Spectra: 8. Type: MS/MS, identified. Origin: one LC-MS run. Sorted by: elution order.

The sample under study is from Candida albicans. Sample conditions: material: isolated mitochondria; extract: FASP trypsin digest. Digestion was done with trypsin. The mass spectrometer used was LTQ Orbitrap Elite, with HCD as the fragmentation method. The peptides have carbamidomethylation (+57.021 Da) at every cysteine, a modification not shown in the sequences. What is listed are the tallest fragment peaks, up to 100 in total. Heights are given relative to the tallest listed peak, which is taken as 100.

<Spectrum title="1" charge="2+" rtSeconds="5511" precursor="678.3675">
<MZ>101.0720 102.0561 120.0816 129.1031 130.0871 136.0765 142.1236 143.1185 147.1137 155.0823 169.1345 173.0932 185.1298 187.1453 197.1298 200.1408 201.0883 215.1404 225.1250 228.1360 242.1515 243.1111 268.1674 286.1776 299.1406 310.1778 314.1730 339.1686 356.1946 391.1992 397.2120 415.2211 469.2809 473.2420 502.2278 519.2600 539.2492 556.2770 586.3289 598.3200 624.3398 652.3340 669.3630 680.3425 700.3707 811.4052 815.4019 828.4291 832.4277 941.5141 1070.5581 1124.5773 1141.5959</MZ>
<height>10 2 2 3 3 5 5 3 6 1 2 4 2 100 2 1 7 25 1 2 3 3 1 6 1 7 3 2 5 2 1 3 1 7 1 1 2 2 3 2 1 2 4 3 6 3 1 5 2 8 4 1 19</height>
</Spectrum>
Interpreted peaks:
* 101.0720 = immonium Q
* 102.0561 = immonium E
* 129.1031 = y1-H2O
* 130.0871 = y1-NH3
* 136.0765 = immonium Y
* 147.1137 = y1
* 173.0932 = internal-AE-CO
* 185.1298 = internal-IA
* 187.1453 = a2
* 197.1298 = b2-H2O
* 200.1408 = internal-NL-CO
* 201.0883 = internal-AE
* 215.1404 = b2
* 228.1360 = internal-NL
* 242.1515 = internal-LQ
* 243.1111 = internal-QN
* 268.1674 = b3-H2O
* 286.1776 = b3
* 310.1778 = y2
* 314.1730 = internal-IAE
* 356.1946 = internal-LQN
* 391.1992 = internal-NLY
* 397.2120 = b4-H2O
* 415.2211 = b4
* 469.2809 = internal-LQNL
* 473.2420 = y3
* 519.2600 = internal-QNLY
* 586.3289 = y4
* 669.3630 = precursor-H2O++
* 700.3707 = y5
* 811.4052 = y6-NH3
* 828.4291 = y6
* 941.5141 = y7
* 1070.5581 = y8
* 1124.5773 = y9-NH3
* 1141.5959 = y9
Assignment: TIAELQNLYYK (prob. 99%)

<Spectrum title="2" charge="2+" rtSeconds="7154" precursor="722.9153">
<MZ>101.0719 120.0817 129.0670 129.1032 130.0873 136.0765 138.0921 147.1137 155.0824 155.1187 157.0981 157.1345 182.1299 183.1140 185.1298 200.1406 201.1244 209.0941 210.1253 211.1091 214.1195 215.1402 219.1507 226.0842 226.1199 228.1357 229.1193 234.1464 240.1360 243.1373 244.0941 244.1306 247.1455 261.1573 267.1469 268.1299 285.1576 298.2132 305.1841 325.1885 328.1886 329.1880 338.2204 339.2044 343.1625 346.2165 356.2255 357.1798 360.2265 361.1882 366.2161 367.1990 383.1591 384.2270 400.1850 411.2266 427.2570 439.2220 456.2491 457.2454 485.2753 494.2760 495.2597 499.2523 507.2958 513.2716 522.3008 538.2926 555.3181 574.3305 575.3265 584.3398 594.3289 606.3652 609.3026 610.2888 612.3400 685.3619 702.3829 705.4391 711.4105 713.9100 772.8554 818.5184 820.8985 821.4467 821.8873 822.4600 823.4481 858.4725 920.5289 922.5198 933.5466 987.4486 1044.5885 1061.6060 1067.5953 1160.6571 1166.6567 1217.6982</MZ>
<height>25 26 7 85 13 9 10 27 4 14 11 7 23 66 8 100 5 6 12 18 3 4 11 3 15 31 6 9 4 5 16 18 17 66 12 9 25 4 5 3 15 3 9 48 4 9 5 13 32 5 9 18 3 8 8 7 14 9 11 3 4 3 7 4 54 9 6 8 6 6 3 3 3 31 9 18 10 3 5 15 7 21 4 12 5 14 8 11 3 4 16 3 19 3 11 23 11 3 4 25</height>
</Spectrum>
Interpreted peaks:
* 101.0719 = a1
* 120.0817 = immonium F
* 129.1032 = y1-H2O
* 130.0873 = y1-NH3
* 147.1137 = y1
* 157.0981 = internal-VG
* 200.1406 = a2
* 201.1244 = internal-DL-CO
* 210.1253 = b2-H2O
* 211.1091 = b2-NH3
* 214.1195 = internal-VN
* 219.1507 = internal-VF-CO
* 228.1357 = b2
* 229.1193 = internal-DL
* 244.0941 = internal-QD
* 244.1306 = y2-NH3
* 247.1455 = internal-VF
* 261.1573 = y2
* 267.1469 = b3-H2O
* 268.1299 = b3-NH3
* 285.1576 = b3
* 328.1886 = internal-DLV
* 343.1625 = internal-VQD
* 346.2165 = internal-VVF
* 357.1798 = internal-QDL
* 360.2265 = y3
* 361.1882 = internal-FVN
* 366.2161 = b4-H2O
* 367.1990 = b4-NH3
* 384.2270 = b4
* 400.1850 = internal-GVQD
* 427.2570 = internal-DLVV
* 456.2491 = internal-VQDL
* 494.2760 = b5-H2O
* 495.2597 = b5-NH3
* 507.2958 = y4
* 522.3008 = y9-H2O++
* 606.3652 = y5
* 609.3026 = b6-H2O
* 610.2888 = b6-NH3
* 705.4391 = y6
* 713.9100 = precursor-H2O++
* 818.5184 = y7
* 920.5289 = b9-H2O
* 933.5466 = y8
* 1044.5885 = y9-NH3
* 1061.6060 = y9
* 1067.5953 = b10-H2O
* 1166.6567 = b11-H2O
* 1217.6982 = y11
Assignment: QVGVQDLVVFVNK (prob. 99%)

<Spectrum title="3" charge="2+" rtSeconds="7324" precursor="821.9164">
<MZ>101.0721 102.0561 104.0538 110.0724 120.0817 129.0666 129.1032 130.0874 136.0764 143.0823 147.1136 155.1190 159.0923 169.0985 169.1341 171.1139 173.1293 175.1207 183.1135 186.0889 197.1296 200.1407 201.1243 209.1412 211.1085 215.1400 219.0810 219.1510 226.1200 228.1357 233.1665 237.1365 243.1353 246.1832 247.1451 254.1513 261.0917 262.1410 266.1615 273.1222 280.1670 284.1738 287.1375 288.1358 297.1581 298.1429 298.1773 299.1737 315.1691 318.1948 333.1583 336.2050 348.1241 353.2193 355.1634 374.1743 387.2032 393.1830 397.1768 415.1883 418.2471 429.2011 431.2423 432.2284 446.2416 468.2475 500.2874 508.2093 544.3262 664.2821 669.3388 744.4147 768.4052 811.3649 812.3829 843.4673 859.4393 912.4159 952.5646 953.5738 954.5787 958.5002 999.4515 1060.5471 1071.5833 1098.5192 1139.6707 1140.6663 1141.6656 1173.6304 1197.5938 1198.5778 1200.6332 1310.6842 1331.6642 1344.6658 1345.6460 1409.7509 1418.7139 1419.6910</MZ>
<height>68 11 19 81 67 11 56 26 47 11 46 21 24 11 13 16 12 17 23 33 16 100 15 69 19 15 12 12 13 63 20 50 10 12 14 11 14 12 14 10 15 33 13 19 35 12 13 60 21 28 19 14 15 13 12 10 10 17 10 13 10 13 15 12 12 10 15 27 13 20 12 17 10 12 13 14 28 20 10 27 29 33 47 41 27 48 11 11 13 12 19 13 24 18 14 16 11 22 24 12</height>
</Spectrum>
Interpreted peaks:
* 101.0721 = immonium Q
* 104.0538 = immonium M
* 120.0817 = immonium F
* 129.1032 = y1-H2O
* 130.0874 = y1-NH3
* 147.1136 = y1
* 171.1139 = b2
* 262.1410 = y2
* 299.1737 = b3
* 333.1583 = internal-GQF
* 393.1830 = y3
* 418.2471 = a4
* 432.2284 = internal-GQFV
* 446.2416 = b4
* 508.2093 = y4
* 811.3649 = y7
* 912.4159 = y8
* 999.4515 = y9
* 1098.5192 = y10
* 1197.5938 = y11
* 1344.6658 = y12
Assignment: IGQFVVSTFGVDMDK (prob. 99%)

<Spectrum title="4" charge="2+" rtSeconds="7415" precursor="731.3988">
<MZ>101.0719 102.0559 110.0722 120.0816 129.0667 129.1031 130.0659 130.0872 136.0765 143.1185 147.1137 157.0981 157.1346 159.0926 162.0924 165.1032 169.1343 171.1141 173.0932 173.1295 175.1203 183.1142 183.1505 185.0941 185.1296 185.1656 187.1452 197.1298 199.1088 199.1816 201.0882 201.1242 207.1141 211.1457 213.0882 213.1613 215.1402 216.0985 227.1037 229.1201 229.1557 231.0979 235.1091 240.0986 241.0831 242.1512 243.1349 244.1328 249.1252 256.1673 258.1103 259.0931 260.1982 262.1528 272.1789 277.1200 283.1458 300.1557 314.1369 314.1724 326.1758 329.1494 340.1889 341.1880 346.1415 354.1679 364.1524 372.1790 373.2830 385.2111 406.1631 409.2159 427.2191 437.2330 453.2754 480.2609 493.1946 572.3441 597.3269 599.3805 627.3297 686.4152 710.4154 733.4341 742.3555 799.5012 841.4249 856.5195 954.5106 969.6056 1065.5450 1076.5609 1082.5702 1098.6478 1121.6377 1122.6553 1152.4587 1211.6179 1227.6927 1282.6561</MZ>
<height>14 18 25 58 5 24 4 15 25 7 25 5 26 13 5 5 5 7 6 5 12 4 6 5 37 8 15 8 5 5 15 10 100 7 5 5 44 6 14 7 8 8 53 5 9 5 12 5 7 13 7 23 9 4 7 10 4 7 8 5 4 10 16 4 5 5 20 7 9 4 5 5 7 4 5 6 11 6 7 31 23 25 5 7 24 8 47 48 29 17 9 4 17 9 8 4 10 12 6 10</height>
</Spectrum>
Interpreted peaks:
* 102.0559 = immonium E
* 120.0816 = immonium F
* 129.1031 = y1-H2O
* 130.0872 = y1-NH3
* 147.1137 = y1
* 207.1141 = a2
* 235.1091 = b2
* 260.1982 = y2
* 300.1557 = internal-ELG
* 314.1369 = internal-SPE
* 340.1889 = internal-PEL
* 346.1415 = b3-H2O
* 354.1679 = internal-EEL-H2O
* 364.1524 = b3
* 372.1790 = internal-EEL
* 373.2830 = y3
* 406.1631 = internal-FEE
* 427.2191 = internal-LSPE
* 453.2754 = internal-PELL
* 493.1946 = b4
* 599.3805 = y5
* 686.4152 = y6
* 799.5012 = y7
* 856.5195 = y8
* 969.6056 = y9
* 1098.6478 = y10
* 1227.6927 = y11
Assignment: SFEELGLSPELLK (prob. 99%)

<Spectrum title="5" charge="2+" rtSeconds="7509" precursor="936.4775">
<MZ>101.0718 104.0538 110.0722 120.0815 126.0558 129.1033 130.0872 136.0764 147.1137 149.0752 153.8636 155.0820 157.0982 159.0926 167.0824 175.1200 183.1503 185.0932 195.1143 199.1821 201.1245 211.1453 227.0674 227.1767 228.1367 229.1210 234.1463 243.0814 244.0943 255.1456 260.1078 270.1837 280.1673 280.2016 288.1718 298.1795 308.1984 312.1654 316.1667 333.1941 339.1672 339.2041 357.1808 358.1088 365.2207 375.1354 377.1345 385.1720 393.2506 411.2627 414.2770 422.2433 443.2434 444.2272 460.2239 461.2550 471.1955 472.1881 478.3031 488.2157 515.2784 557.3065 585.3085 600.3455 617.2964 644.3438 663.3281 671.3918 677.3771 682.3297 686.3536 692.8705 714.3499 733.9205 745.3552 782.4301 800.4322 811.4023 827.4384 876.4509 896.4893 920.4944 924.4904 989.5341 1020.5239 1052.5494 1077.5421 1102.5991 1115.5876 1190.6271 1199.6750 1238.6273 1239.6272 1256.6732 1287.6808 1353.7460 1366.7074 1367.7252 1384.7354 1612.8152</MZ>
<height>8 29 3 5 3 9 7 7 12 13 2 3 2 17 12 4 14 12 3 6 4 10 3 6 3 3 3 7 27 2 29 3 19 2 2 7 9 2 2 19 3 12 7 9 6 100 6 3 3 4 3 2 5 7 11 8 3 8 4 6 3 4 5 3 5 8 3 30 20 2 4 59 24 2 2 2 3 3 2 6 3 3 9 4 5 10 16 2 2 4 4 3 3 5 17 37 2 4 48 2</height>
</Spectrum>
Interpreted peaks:
* 101.0718 = immonium Q
* 104.0538 = immonium M
* 129.1033 = y1-H2O
* 130.0872 = y1-NH3
* 136.0764 = immonium Y
* 147.1137 = y1
* 159.0926 = immonium W
* 183.1503 = internal-LP-CO
* 195.1143 = internal-PP
* 201.1245 = internal-DL-CO
* 211.1453 = internal-LP
* 228.1367 = internal-IGG
* 229.1210 = internal-DL
* 243.0814 = b2-NH3
* 244.0943 = internal-QD
* 260.1078 = b2
* 308.1984 = internal-LPP
* 316.1667 = y2-NH3
* 333.1941 = y2
* 339.2041 = internal-PIQ
* 357.1808 = internal-QDL
* 358.1088 = b3-NH3
* 365.2207 = internal-PPIG
* 375.1354 = b3
* 422.2433 = internal-PPIGG
* 443.2434 = y3-H2O
* 444.2272 = y3-NH3
* 460.2239 = a4
* 461.2550 = y3
* 471.1955 = b4-NH3
* 488.2157 = b4
* 557.3065 = y4-NH3
* 585.3085 = internal-PPIGGY
* 617.2964 = internal-PIGGYE
* 644.3438 = y11++
* 671.3918 = y5
* 682.3297 = b6
* 692.8705 = y12++
* 782.4301 = y6-H2O
* 800.4322 = y6
* 1020.5239 = y8
* 1077.5421 = y9
* 1190.6271 = y10
* 1287.6808 = y11
* 1384.7354 = y12
Assignment: MQDLPPIGGYEPIQWK (prob. 99%)

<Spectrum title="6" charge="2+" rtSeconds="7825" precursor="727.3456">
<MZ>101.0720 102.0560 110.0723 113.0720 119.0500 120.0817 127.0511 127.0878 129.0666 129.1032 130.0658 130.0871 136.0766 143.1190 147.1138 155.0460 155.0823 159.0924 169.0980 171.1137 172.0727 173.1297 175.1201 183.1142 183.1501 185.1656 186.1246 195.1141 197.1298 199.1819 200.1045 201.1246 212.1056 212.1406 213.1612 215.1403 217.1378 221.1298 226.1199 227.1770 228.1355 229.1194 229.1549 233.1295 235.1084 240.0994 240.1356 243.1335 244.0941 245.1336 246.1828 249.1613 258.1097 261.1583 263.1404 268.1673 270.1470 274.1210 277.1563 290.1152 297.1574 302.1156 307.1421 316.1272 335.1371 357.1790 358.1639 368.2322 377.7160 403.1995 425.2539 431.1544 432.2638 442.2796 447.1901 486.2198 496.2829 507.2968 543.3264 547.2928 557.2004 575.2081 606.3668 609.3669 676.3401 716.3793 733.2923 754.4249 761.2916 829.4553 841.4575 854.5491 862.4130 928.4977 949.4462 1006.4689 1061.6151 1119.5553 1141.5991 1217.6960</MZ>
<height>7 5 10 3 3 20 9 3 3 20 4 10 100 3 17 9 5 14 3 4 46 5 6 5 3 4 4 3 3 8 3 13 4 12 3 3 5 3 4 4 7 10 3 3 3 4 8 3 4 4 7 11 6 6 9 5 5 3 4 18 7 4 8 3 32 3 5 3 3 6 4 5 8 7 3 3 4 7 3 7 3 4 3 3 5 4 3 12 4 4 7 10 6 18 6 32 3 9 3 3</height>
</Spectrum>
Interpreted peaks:
* 102.0560 = immonium E
* 129.1032 = y1-H2O
* 130.0871 = y1-NH3
* 136.0766 = immonium Y
* 143.1190 = internal-LG-CO
* 147.1138 = y1
* 155.0460 = b2-NH3
* 159.0924 = immonium W
* 171.1137 = internal-LG
* 172.0727 = b2
* 229.1549 = y2-NH3
* 246.1828 = y2
* 249.1613 = internal-YL-CO
* 274.1210 = internal-SW
* 277.1563 = internal-YL
* 302.1156 = internal-DW
* 307.1421 = a3
* 335.1371 = b3
* 432.2638 = y3
* 547.2928 = y4
* 676.3401 = y5
* 862.4130 = y6
* 949.4462 = y7
* 1006.4689 = y8
* 1119.5553 = y9
Assignment: GNYLGSWEDWVK (prob. 99%)

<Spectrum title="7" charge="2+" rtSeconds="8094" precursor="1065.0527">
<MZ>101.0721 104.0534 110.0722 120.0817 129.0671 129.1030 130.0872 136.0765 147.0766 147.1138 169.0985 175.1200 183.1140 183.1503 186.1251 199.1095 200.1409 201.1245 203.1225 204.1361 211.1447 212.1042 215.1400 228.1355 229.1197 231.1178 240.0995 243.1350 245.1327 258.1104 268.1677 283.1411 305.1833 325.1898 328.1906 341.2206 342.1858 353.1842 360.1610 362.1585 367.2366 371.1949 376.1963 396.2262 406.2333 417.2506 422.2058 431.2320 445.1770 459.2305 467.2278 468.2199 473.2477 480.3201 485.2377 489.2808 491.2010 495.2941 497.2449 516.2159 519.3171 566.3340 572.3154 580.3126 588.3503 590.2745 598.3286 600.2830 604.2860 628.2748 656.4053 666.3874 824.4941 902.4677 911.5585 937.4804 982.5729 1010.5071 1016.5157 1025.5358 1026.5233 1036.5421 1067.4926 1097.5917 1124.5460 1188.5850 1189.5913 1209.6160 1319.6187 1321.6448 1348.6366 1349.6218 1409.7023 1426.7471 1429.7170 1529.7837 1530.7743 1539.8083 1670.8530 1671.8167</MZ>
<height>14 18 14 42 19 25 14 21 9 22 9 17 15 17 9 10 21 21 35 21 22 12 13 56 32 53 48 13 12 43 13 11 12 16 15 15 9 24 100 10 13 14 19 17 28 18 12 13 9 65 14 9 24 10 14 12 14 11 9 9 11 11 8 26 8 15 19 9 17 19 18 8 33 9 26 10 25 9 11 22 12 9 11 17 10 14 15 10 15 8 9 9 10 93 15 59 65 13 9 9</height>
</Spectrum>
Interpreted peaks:
* 101.0721 = immonium Q
* 104.0534 = immonium M
* 129.1030 = y1-H2O
* 130.0872 = y1-NH3
* 147.1138 = y1
* 200.1409 = y2-H2O
* 201.1245 = y2-NH3
* 203.1225 = a2
* 231.1178 = b2
* 283.1411 = internal-PAN
* 328.1906 = internal-VEV
* 342.1858 = internal-MLP
* 360.1610 = b3
* 396.2262 = internal-PANL
* 417.2506 = y4
* 431.2320 = a4
* 445.1770 = internal-PTMD
* 459.2305 = b4
* 473.2477 = internal-EVML
* 495.2941 = internal-PANLV
* 516.2159 = internal-PTMDA
* 566.3340 = internal-PANLVA
* 590.2745 = b5
* 982.5729 = y10
* 1097.5917 = y11
* 1409.7023 = y14-NH3
* 1426.7471 = y14
* 1670.8530 = y16
Assignment: MVEVMLPTMDAPANLVAQAK (prob. 90%)

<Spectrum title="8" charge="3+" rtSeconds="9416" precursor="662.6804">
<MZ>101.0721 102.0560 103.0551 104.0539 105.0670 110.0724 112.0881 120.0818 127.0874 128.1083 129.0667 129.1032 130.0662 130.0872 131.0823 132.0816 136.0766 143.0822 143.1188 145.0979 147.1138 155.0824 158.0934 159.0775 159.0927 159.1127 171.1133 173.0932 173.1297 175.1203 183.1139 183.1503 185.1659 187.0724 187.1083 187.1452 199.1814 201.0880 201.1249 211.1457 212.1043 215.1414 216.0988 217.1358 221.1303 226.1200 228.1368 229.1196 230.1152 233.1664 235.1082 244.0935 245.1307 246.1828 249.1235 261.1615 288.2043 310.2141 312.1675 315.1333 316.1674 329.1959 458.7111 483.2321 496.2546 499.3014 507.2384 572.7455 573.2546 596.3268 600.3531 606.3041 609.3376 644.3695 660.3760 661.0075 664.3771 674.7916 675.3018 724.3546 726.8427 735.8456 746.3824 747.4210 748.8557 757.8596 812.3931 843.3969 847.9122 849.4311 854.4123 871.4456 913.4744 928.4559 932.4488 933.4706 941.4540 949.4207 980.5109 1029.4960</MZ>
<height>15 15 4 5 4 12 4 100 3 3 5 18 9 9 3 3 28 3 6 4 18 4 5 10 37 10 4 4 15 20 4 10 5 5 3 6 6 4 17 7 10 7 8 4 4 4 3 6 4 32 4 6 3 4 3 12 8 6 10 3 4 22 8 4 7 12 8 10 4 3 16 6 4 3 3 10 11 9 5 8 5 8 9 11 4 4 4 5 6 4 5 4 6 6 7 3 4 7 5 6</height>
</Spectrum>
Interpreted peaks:
* 101.0721 = immonium Q
* 112.0881 = immonium R-NH3
* 120.0818 = immonium F
* 136.0766 = immonium Y
* 158.0934 = y1-NH3
* 173.1297 = a2
* 175.1203 = y1
* 183.1139 = b2-H2O
* 201.1249 = b2
* 496.2546 = y4
* 609.3376 = y5
* 724.3546 = y6
* 854.4123 = y7-NH3
* 871.4456 = y7
* 928.4559 = y8
* 1029.4960 = y9
Assignment: VTSDISLIQTGFDIASYR (prob. 90%)